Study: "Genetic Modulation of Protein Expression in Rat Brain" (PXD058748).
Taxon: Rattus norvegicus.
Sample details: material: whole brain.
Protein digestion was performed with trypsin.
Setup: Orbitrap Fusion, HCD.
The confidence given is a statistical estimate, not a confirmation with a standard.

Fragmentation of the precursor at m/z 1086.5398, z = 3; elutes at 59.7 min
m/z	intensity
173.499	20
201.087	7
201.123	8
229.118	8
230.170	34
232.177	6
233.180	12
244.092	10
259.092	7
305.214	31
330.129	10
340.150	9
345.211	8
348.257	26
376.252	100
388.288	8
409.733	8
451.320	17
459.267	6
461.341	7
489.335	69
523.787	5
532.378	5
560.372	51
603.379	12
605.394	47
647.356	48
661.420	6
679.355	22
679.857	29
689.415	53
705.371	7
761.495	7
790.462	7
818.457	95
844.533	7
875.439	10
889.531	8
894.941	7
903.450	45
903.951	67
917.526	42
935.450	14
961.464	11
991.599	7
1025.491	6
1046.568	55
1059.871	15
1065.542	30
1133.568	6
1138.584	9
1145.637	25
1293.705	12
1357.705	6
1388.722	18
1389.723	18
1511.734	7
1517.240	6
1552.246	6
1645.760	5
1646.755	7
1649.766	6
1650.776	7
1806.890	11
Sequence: (+304.21)-ALAEEVEVQDGPNEDGNMFM(+15.99)RPGK(+304.21), 0.55; else (+304.21)-ALAEEVEVQDGPNEDGNM(+15.99)FMRPGK(+304.21), 0.40
The peaks do not settle the modification site.
Protein's organism: Rattus norvegicus | Neutral mass: 3256.598 Da
Annotation (best match): 201.087 = AE internal; 201.123 = EV-28 internal; 229.118 = EV internal; 244.092 = QD internal; 259.092 = EE internal; 305.214 = tag ion; 330.129 = AEE internal; 348.257 = a1; 376.252 = b1; 451.320 = y1; 461.341 = a2; 489.335 = b2; 532.378 = a3; 560.372 = b3; 605.394 = y3; 647.356 = y9-64^2+; 661.420 = a4; 679.355 = y9^2+; 679.857 = y9^2+ isotope; 689.415 = b4; 761.495 = y4; 790.462 = a5; 818.457 = b5; 844.533 = y5-64; 889.531 = a6; 903.450 = y14-64^2+; 903.951 = y14-64^2+ isotope; 917.526 = b6; 935.450 = y14^2+; 961.464 = y23^3+; 991.599 = y6-64; 1046.568 = b7; 1145.637 = b8; 1293.705 = y9-64; 1357.705 = y9; 1388.722 = b10; 1389.723 = b10 isotope